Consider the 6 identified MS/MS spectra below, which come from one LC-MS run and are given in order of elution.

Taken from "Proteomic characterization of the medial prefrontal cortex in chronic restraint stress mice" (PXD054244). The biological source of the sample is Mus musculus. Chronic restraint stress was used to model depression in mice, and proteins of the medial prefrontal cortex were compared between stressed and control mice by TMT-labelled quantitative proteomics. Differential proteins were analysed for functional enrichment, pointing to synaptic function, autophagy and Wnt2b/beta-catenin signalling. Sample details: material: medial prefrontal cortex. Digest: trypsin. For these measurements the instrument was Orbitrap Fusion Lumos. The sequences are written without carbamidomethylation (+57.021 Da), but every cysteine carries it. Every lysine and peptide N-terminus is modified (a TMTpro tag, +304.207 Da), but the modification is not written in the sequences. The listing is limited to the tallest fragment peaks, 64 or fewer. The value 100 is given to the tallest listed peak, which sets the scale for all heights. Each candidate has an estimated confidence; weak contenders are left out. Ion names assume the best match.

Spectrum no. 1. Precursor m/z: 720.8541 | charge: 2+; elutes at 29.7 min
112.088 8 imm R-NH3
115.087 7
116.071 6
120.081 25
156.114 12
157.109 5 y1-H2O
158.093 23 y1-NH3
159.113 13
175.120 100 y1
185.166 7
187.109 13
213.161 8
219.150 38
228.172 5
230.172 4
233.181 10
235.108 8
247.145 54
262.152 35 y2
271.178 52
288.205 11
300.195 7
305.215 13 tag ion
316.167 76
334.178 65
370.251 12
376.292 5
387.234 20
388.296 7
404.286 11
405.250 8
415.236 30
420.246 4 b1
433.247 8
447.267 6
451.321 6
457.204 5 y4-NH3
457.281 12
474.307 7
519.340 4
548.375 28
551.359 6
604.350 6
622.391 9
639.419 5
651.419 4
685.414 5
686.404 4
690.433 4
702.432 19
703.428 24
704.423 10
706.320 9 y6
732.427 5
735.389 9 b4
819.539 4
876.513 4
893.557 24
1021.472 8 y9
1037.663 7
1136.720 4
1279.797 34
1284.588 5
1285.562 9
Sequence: DISDMTPDSR (90%)
Share of listed intensity explained: 22%; Order not fixed by the main ion series: I2-D4, M5-D8

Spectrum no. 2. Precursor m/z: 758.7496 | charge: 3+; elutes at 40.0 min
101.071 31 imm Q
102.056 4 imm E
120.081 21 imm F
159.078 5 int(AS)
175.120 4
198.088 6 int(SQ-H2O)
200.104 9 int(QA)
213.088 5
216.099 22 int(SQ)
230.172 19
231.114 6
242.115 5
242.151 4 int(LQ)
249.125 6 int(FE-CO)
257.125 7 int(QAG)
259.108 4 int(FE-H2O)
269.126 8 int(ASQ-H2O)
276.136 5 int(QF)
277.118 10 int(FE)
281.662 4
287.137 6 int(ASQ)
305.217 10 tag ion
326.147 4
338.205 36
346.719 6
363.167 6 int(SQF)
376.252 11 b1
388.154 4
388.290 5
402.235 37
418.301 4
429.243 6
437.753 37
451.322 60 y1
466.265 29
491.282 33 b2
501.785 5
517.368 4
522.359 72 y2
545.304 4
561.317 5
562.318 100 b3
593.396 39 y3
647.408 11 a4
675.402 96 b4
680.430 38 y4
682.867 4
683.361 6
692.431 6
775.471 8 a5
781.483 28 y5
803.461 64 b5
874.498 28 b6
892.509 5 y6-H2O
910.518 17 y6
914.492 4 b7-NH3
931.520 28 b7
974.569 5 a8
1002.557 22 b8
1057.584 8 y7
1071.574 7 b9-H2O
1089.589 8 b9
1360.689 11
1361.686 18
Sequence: ADALQAGASQFETSAAK (99%)
Share of listed intensity explained: 76%; Order not fixed by the main ion series: none

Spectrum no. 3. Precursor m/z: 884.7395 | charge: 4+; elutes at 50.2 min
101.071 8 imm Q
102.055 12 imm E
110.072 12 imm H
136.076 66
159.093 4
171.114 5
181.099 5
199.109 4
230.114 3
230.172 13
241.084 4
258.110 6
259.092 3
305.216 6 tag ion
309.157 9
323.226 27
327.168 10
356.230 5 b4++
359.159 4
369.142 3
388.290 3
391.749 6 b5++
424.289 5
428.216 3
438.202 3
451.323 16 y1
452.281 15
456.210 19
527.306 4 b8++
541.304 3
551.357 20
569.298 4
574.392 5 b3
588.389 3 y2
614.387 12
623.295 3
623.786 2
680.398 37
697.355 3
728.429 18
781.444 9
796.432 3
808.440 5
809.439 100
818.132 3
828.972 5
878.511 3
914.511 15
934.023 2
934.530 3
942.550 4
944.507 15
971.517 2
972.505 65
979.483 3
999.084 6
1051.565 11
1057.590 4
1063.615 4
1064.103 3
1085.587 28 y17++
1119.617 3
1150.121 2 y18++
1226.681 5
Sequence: AVVHAVDGIAENGIQPLSSSEVDELIHK (90%)
Share of listed intensity explained: 15%; Order not fixed by the main ion series: A1-V3, V6-G8, I9-A10, N12-I26

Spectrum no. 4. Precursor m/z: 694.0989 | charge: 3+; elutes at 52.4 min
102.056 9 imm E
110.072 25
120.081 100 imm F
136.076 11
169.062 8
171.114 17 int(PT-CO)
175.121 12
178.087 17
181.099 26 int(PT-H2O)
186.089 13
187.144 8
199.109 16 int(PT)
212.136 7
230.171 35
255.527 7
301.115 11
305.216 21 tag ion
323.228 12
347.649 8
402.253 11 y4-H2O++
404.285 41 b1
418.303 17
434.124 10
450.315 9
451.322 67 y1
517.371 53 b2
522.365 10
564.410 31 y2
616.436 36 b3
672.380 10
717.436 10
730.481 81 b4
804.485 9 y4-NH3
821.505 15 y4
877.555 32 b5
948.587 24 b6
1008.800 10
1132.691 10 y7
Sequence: VIVNFAPTIQEIK (99%)
Share of listed intensity explained: 71%; Order not fixed by the main ion series: P7-I9, Q10-E11

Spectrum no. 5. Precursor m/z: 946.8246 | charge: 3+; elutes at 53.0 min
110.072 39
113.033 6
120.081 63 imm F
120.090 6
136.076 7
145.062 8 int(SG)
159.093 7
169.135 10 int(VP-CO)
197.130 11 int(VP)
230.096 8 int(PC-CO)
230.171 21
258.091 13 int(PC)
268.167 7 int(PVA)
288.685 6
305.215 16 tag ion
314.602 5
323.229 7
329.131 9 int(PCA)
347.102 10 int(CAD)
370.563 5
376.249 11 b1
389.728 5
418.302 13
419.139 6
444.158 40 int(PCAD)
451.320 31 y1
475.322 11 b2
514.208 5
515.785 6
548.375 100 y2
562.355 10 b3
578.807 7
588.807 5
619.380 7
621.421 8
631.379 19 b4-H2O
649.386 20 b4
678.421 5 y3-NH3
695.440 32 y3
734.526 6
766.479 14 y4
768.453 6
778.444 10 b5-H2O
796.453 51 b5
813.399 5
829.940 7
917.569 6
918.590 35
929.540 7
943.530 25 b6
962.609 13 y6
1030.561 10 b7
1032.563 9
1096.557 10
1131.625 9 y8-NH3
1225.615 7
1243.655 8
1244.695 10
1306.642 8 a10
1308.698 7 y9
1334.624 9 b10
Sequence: AVSSFFSGSCVPCADPVAFPK (99%)
Share of listed intensity explained: 67%; Order not fixed by the main ion series: G8-C10, V11-P12, C13-D15, P16-V17

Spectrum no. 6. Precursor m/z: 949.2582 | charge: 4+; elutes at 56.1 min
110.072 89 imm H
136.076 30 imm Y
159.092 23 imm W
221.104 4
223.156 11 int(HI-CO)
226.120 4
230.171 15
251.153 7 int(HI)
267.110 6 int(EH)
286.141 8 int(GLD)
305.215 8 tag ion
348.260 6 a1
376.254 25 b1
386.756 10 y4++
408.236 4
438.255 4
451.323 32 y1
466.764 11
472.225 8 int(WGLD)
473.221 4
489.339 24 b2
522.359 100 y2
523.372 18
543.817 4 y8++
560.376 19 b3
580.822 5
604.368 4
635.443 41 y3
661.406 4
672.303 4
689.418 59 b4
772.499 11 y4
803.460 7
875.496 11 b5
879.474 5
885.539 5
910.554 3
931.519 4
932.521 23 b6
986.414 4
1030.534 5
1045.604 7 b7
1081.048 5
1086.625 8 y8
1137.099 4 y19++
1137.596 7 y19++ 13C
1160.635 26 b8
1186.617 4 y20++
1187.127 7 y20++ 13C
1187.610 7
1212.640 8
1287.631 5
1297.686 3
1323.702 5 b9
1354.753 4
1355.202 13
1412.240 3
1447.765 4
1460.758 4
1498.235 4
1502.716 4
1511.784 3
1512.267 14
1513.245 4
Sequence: AIAEWGLDYVVLTSVDRDDVADGGAEHIAK (99%)
Share of listed intensity explained: 76%; Order not fixed by the main ion series: L12-D22, G23-E26